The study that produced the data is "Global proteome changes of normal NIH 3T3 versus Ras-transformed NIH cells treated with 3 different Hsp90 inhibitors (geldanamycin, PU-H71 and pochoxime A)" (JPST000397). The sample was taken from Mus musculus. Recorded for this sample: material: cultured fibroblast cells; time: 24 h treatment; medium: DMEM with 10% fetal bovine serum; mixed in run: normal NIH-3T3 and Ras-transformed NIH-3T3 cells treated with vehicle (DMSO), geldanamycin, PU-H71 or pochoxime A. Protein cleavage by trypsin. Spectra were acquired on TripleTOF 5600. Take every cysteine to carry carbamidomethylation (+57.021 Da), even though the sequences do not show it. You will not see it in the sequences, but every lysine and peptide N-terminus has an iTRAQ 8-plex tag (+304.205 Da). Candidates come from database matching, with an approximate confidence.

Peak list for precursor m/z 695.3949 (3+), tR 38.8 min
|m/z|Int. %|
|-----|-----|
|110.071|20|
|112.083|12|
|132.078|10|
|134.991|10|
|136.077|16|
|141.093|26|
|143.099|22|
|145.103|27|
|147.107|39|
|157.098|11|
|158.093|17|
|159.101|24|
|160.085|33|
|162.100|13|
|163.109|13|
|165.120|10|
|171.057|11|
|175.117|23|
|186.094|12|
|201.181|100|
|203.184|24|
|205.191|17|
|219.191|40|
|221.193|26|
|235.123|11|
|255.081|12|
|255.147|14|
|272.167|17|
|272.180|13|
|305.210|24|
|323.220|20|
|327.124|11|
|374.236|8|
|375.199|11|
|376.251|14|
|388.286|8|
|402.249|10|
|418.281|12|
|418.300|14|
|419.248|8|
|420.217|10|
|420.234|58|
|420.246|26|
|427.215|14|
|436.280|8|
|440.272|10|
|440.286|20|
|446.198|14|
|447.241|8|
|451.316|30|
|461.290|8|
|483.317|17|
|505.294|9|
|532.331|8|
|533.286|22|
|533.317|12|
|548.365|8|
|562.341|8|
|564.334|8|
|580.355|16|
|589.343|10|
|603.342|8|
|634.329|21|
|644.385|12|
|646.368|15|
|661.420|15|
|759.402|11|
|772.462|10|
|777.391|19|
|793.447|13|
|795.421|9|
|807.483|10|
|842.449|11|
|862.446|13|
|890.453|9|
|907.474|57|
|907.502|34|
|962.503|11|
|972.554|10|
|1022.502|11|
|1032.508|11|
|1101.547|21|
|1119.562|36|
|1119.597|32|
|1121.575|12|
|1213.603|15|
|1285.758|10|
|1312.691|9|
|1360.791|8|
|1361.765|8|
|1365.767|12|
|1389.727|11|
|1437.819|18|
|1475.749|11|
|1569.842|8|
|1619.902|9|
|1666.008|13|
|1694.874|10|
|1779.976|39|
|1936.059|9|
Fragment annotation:
y1 +R	175.117
y4 +GIG	402.249
y5 +M	533.286
y6 +L	646.368
y7 +F	793.447
y8 +N	907.474
y9 +D	1022.502
y10 +P	1119.562
b1 +D	420.234
b2 +I	533.317
b3++ +K	483.317
y1-NH3	158.093
y8-NH3	890.453
y10-H2O	1101.547
b5-H2O++	580.355
internal NFL	375.199
whole tag	305.210
ID: DIKPDNFLMGIGR
Reliability: near certain, 99%
PTMs: only the fixed ones | Chemical formula: C79[13C]14H154N24[15N]2O25S | Theoretical neutral mass: 2083.1710 Da | Bonds covered: 10 of 12 | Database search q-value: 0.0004 | Protein's organism: Mus musculus